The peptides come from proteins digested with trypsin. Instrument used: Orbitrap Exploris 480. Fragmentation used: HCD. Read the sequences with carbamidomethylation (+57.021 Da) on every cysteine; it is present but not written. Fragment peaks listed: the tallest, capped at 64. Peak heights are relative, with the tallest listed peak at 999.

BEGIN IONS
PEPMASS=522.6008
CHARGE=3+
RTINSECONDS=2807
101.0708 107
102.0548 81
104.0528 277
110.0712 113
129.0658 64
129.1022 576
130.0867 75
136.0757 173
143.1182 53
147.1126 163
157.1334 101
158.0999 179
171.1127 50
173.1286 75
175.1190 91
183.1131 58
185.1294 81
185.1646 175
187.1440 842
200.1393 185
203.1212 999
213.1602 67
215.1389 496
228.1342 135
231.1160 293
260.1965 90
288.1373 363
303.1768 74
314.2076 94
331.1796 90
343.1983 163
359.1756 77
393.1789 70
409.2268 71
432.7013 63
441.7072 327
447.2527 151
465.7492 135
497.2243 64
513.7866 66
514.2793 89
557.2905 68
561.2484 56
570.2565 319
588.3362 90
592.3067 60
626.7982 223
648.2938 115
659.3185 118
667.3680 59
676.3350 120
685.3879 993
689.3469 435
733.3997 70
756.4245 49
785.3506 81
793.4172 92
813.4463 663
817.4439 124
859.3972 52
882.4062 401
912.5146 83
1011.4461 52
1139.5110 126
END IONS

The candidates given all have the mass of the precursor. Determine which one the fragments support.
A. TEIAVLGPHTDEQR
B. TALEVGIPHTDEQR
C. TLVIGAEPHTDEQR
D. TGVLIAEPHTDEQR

Answer: C

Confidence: near certain, 99%
Assigned peaks:
175.1190 → y1
303.1768 → y2
648.2938 → y5
785.3506 → y6
393.1789 → y6^2+
882.4062 → y7
441.7072 → y7^2+
1011.4461 → y8
1139.5110 → y10
570.2565 → y10^2+
626.7982 → y11^2+
676.3350 → y12^2+
215.1389 → b2
314.2076 → b3
432.7013 → y7-H2O^2+
497.2243 → y8-H2O^2+
561.2484 → y10-H2O^2+
187.1440 → a2
101.0708 → immonium Q
102.0548 → immonium E
110.0712 → immonium H